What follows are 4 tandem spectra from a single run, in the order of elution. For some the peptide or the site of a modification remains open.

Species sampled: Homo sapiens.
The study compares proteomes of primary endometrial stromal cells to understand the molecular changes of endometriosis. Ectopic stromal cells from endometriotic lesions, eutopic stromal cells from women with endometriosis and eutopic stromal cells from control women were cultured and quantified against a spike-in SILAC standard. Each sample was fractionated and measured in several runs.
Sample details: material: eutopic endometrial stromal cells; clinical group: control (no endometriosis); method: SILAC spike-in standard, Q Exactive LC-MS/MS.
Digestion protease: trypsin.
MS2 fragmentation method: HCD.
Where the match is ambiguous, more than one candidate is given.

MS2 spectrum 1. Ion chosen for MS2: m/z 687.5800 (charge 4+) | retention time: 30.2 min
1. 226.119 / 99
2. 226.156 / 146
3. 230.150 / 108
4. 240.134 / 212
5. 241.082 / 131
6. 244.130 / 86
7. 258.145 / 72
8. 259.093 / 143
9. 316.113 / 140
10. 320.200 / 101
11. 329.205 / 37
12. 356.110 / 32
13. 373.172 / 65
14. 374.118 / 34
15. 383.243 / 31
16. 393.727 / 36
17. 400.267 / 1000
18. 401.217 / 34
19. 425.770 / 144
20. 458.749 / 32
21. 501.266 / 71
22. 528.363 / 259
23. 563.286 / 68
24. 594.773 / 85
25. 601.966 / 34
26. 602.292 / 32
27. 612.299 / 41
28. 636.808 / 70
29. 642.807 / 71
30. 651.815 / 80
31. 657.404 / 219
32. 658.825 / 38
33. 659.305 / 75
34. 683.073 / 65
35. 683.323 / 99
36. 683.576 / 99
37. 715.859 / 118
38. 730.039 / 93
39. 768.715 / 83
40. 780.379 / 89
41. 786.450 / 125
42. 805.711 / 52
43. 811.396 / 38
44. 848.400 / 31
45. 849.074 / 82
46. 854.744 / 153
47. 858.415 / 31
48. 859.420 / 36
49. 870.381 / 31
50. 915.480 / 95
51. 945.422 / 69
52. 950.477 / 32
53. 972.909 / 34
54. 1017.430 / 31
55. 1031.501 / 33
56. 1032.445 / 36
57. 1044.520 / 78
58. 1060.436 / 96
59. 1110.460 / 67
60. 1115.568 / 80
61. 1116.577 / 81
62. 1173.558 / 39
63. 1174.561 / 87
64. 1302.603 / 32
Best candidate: DAEEN(deam)KKEDKEKEEEEEEKPKR
Est. probability: 85%
Not ruled out: DAEENKKEDKEKEEEEEEKPKR via the M+1 peak - 15%
A deamidated peptide is hard to tell from a heavier isotope of the unmodified one.
Molecular formula: C112H183N31O49
Calculated mass: 2746.2781 Da
Backbone bonds with an ion: 14 of 21
Measured neutral mass: 2746.291 Da
What each peak is, taking the likeliest candidate:
1. 226.119 / 99 ?
2. 226.156 / 146 internal-KP
3. 230.150 / 108 internal-KE-CO
4. 240.134 / 212 internal-KE-H2O
5. 241.082 / 131 internal-EE-H2O
6. 244.130 / 86 internal-N(deam)K
7. 258.145 / 72 internal-KE
8. 259.093 / 143 internal-EE
9. 316.113 / 140 b(3)
10. 320.200 / 101 y(5)-H2O++
11. 329.205 / 37 y(5)++
12. 356.110 / 32 internal-EEN(deam)-H2O
13. 373.172 / 65 internal-EN(deam)K
14. 374.118 / 34 internal-EEN(deam)
15. 383.243 / 31 y(3)-NH3
16. 393.727 / 36 y(6)++
17. 400.267 / 1000 y(3)
18. 401.217 / 34 ?
19. 425.770 / 144 ?
20. 458.749 / 32 ?
21. 501.266 / 71 internal-EN(deam)KK
22. 528.363 / 259 y(4)
23. 563.286 / 68 y(13)+++
24. 594.773 / 85 b(10)++
25. 601.966 / 34 ?
26. 602.292 / 32 ?
27. 612.299 / 41 ?
28. 636.808 / 70 ?
29. 642.807 / 71 y(10)-H2O++
30. 651.815 / 80 y(10)++
31. 657.404 / 219 y(5)
32. 658.825 / 38 ?
33. 659.305 / 75 b(11)++
34. 683.073 / 65 precursor-H2O++++
35. 683.323 / 99 precursor-NH3++++
36. 683.576 / 99 precursor-NH3++++ isotope
37. 715.859 / 118 y(11)++
38. 730.039 / 93 y(17)+++
39. 768.715 / 83 ?
40. 780.379 / 89 y(12)++
41. 786.450 / 125 y(6)
42. 805.711 / 52 ?
43. 811.396 / 38 y(19)+++
44. 848.400 / 31 ?
45. 849.074 / 82 ?
46. 854.744 / 153 ?
47. 858.415 / 31 ?
48. 859.420 / 36 ?
49. 870.381 / 31 ?
50. 915.480 / 95 y(7)
51. 945.422 / 69 b(8)
52. 950.477 / 32 ?
53. 972.909 / 34 b(16)-NH3++
54. 1017.430 / 31 ?
55. 1031.501 / 33 ?
56. 1032.445 / 36 a(9)
57. 1044.520 / 78 y(8)
58. 1060.436 / 96 b(9)
59. 1110.460 / 67 b(18)++
60. 1115.568 / 80 ?
61. 1116.577 / 81 ?
62. 1173.558 / 39 y(9)
63. 1174.561 / 87 ?
64. 1302.603 / 32 y(10)

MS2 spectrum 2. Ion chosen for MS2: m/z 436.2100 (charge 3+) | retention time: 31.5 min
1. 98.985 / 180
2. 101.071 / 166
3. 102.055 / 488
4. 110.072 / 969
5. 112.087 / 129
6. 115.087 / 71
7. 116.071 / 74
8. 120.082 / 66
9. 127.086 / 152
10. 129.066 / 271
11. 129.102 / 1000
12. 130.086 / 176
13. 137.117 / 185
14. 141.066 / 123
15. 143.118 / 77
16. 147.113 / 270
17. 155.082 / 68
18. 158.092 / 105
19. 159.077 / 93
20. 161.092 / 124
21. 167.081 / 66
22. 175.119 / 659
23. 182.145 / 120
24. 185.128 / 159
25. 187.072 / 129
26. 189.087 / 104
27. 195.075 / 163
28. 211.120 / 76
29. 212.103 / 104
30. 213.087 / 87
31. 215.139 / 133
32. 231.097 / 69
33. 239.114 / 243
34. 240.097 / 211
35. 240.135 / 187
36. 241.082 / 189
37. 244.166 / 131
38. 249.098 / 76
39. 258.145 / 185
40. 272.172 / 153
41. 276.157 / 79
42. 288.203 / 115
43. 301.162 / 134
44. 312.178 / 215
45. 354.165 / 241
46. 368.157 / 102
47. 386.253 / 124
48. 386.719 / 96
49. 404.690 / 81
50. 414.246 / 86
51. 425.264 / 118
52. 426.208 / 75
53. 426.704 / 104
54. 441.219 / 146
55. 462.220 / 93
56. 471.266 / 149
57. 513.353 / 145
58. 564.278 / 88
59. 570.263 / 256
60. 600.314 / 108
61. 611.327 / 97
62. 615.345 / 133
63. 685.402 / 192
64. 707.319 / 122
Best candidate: QQELTHQ(deam)EHR
Est. probability: 99%
Molecular formula: C53H83N19O20
Calculated mass: 1305.6062 Da
Backbone bonds with an ion: 6 of 9
Measured neutral mass: 1305.608 Da
What each peak is:
1. 98.985 / 180 ?
2. 101.071 / 166 a(1)
3. 102.055 / 488 immonium E
4. 110.072 / 969 immonium H
5. 112.087 / 129 immonium R-NH3
6. 115.087 / 71 ?
7. 116.071 / 74 ?
8. 120.082 / 66 ?
9. 127.086 / 152 ?
10. 129.066 / 271 ?
11. 129.102 / 1000 ?
12. 130.086 / 176 ?
13. 137.117 / 185 ?
14. 141.066 / 123 ?
15. 143.118 / 77 ?
16. 147.113 / 270 ?
17. 155.082 / 68 ?
18. 158.092 / 105 y(1)-NH3
19. 159.077 / 93 ?
20. 161.092 / 124 ?
21. 167.081 / 66 ?
22. 175.119 / 659 y(1)
23. 182.145 / 120 ?
24. 185.128 / 159 ?
25. 187.072 / 129 ?
26. 189.087 / 104 ?
27. 195.075 / 163 ?
28. 211.120 / 76 ?
29. 212.103 / 104 ?
30. 213.087 / 87 ?
31. 215.139 / 133 ?
32. 231.097 / 69 ?
33. 239.114 / 243 b(2)-H2O
34. 240.097 / 211 b(2)-NH3
35. 240.135 / 187 ?
36. 241.082 / 189 ?
37. 244.166 / 131 ?
38. 249.098 / 76 ?
39. 258.145 / 185 ?
40. 272.172 / 153 ?
41. 276.157 / 79 ?
42. 288.203 / 115 ?
43. 301.162 / 134 ?
44. 312.178 / 215 y(2)
45. 354.165 / 241 y(5)++
46. 368.157 / 102 b(3)-H2O
47. 386.253 / 124 ?
48. 386.719 / 96 ?
49. 404.690 / 81 y(6)++
50. 414.246 / 86 ?
51. 425.264 / 118 ?
52. 426.208 / 75 ?
53. 426.704 / 104 ?
54. 441.219 / 146 y(3)
55. 462.220 / 93 ?
56. 471.266 / 149 ?
57. 513.353 / 145 ?
58. 564.278 / 88 ?
59. 570.263 / 256 y(4)
60. 600.314 / 108 ?
61. 611.327 / 97 ?
62. 615.345 / 133 ?
63. 685.402 / 192 ?
64. 707.319 / 122 y(5)

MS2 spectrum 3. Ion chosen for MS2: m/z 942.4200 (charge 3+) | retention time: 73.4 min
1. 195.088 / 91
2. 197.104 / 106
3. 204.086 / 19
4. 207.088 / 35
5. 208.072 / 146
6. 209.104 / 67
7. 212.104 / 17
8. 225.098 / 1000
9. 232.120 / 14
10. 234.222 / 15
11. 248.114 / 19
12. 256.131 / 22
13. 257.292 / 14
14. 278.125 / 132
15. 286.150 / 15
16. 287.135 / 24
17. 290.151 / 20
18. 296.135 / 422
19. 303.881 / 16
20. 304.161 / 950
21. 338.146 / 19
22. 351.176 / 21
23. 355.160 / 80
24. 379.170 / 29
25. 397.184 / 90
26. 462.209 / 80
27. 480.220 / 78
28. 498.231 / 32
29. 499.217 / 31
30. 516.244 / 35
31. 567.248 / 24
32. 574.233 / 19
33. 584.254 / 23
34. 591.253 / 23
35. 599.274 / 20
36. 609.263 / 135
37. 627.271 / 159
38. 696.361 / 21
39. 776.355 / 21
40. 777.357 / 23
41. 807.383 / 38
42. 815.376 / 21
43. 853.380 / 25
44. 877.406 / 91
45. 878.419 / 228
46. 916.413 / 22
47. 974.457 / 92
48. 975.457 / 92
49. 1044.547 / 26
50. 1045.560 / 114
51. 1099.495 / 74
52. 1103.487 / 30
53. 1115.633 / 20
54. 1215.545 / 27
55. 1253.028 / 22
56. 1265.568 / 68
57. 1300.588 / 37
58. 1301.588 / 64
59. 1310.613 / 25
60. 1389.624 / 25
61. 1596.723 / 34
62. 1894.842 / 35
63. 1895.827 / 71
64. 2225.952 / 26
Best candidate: SHATTEPEQTEPEQREPTPYPDER via the M+1 peak
Est. probability: 75%
Not ruled out: SHATTEPEQ(deam)TEPEQREPTPYPDER - 15%
Measured neutral mass: 2824.238 Da (M+1 peak)
What each peak is, taking the likeliest candidate:
1. 195.088 / 91 ?
2. 197.104 / 106 a(2)
3. 204.086 / 19 ?
4. 207.088 / 35 b(2)-H2O
5. 208.072 / 146 ?
6. 209.104 / 67 internal-HA
7. 212.104 / 17 ?
8. 225.098 / 1000 b(2)
9. 232.120 / 14 ?
10. 234.222 / 15 ?
11. 248.114 / 19 ?
12. 256.131 / 22 ?
13. 257.292 / 14 ?
14. 278.125 / 132 b(3)-H2O
15. 286.150 / 15 y(2)-H2O
16. 287.135 / 24 y(2)-NH3
17. 290.151 / 20 ?
18. 296.135 / 422 b(3)
19. 303.881 / 16 ?
20. 304.161 / 950 y(2)
21. 338.146 / 19 ?
22. 351.176 / 21 ?
23. 355.160 / 80 internal-PEQ
24. 379.170 / 29 b(4)-H2O
25. 397.184 / 90 b(4)
26. 462.209 / 80 ?
27. 480.220 / 78 b(5)-H2O
28. 498.231 / 32 b(5)
29. 499.217 / 31 y(4)-NH3
30. 516.244 / 35 y(4)
31. 567.248 / 24 ?
32. 574.233 / 19 ?
33. 584.254 / 23 ?
34. 591.253 / 23 ?
35. 599.274 / 20 a(6)
36. 609.263 / 135 b(6)-H2O
37. 627.271 / 159 b(6)
38. 696.361 / 21 ?
39. 776.355 / 21 y(6)
40. 777.357 / 23 y(6) isotope
41. 807.383 / 38 y(13)++
42. 815.376 / 21 ?
43. 853.380 / 25 b(8)
44. 877.406 / 91 y(7)
45. 878.419 / 228 ?
46. 916.413 / 22 ?
47. 974.457 / 92 y(8)
48. 975.457 / 92 y(8) isotope
49. 1044.547 / 26 ?
50. 1045.560 / 114 ?
51. 1099.495 / 74 y(18)++
52. 1103.487 / 30 y(9)
53. 1115.633 / 20 ?
54. 1215.545 / 27 ?
55. 1253.028 / 22 ?
56. 1265.568 / 68 ?
57. 1300.588 / 37 y(22)++
58. 1301.588 / 64 ?
59. 1310.613 / 25 ?
60. 1389.624 / 25 ?
61. 1596.723 / 34 y(13)-NH3
62. 1894.842 / 35 ?
63. 1895.827 / 71 ?
64. 2225.952 / 26 ?

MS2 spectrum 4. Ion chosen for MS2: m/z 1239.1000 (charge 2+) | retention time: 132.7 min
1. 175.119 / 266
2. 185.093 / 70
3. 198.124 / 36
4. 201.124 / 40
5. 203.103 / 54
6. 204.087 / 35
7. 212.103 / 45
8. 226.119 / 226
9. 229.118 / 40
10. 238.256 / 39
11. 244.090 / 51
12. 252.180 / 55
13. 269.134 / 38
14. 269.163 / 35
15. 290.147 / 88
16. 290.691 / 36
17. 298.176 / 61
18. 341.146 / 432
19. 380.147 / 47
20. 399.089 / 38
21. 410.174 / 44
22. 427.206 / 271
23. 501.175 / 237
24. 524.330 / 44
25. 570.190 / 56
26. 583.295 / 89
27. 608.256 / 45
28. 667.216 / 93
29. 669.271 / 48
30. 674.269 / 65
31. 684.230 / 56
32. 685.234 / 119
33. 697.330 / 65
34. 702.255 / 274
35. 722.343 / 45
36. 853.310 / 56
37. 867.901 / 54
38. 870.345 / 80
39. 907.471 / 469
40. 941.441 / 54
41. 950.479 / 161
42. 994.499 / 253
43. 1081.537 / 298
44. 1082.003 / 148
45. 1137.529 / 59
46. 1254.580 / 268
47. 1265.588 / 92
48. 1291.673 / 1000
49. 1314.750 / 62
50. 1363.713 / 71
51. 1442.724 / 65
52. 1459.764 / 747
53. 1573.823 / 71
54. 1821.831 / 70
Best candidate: TTLPQDC(cam)SNPAPLSSPLNGVHDR via the M+1 peak
Est. probability: 90%
Molecular formula: C103H166N32O37S
Calculated mass: 2475.1812 Da
Backbone bonds with an ion: 12 of 22
Measured neutral mass: 2476.185 Da (M+1 peak)
What each peak is:
1. 175.119 / 266 y(1)
2. 185.093 / 70 b(2)-H2O
3. 198.124 / 36 internal-PQ-CO
4. 201.124 / 40 internal-LS
5. 203.103 / 54 b(2)
6. 204.087 / 35 ?
7. 212.103 / 45 internal-NP
8. 226.119 / 226 internal-PQ
9. 229.118 / 40 ?
10. 238.256 / 39 ?
11. 244.090 / 51 internal-QD
12. 252.180 / 55 ?
13. 269.134 / 38 ?
14. 269.163 / 35 ?
15. 290.147 / 88 y(2)
16. 290.691 / 36 ?
17. 298.176 / 61 b(3)-H2O
18. 341.146 / 432 internal-PQD
19. 380.147 / 47 ?
20. 399.089 / 38 ?
21. 410.174 / 44 y(3)-NH3
22. 427.206 / 271 y(3)
23. 501.175 / 237 internal-PQDC(cam)
24. 524.330 / 44 ?
25. 570.190 / 56 ?
26. 583.295 / 89 y(5)
27. 608.256 / 45 ?
28. 667.216 / 93 ?
29. 669.271 / 48 ?
30. 674.269 / 65 ?
31. 684.230 / 56 ?
32. 685.234 / 119 ?
33. 697.330 / 65 y(6)
34. 702.255 / 274 internal-PQDC(cam)SN
35. 722.343 / 45 ?
36. 853.310 / 56 ?
37. 867.901 / 54 ?
38. 870.345 / 80 ?
39. 907.471 / 469 y(8)
40. 941.441 / 54 ?
41. 950.479 / 161 ?
42. 994.499 / 253 y(9)
43. 1081.537 / 298 y(10)
44. 1082.003 / 148 ?
45. 1137.529 / 59 y(21)++
46. 1254.580 / 268 ?
47. 1265.588 / 92 ?
48. 1291.673 / 1000 y(12)
49. 1314.750 / 62 ?
50. 1363.713 / 71 ?
51. 1442.724 / 65 y(14)-NH3
52. 1459.764 / 747 y(14)
53. 1573.823 / 71 y(15)
54. 1821.831 / 70 ?